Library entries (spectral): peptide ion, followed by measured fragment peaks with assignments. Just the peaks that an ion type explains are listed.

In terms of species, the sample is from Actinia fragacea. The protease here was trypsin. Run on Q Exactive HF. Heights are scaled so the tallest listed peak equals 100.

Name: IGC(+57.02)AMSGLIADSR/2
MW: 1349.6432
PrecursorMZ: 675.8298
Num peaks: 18
104.053 14 M immonium
133.043 48 C(cam) immonium
143.117 10 a2
171.112 13 b2
175.118 22 y1
262.150 61 y2
289.095 23 GC(+57.02)A internal
303.147 26 a3
331.142 94 b3
377.176 8 y3
420.135 9 GC(+57.02)AM internal
448.212 20 y4
561.296 36 y5
731.400 49 y7
818.432 100 y8
949.471 81 y9
1020.516 23 y10
1237.557 29 y12
Confidence: high